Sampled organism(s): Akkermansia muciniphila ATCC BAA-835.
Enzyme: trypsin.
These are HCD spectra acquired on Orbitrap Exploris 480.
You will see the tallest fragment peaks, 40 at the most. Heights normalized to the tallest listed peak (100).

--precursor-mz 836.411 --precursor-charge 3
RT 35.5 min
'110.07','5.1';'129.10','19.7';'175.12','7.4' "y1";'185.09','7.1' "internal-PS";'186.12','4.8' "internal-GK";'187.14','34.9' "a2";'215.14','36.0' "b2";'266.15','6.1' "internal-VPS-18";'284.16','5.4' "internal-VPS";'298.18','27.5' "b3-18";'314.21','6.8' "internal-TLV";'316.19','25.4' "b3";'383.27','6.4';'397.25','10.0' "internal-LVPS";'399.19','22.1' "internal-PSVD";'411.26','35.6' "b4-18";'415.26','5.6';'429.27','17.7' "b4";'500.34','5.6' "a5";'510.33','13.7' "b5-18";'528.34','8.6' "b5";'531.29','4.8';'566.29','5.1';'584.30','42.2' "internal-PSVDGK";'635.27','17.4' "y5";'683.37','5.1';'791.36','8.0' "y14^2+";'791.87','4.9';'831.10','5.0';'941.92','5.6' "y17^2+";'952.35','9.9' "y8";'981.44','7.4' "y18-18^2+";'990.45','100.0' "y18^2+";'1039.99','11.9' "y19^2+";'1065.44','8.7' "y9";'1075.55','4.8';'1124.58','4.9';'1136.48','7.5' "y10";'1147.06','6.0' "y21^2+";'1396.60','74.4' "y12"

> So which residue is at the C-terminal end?
R (arginine).

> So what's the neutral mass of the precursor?
2506.211 Da, from (m/z − 1.00728) × 3.

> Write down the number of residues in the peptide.
Length: 23 residues.

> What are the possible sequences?
- TLTLVPSVDGKPYALDSDGNCWR, probability 0.99

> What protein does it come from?
Aminoglycoside phosphotransferase domain-containing protein (Amuc_0030, B2UL88), residues 88 to 110.

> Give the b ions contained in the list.
b2, b3, b4 and b5.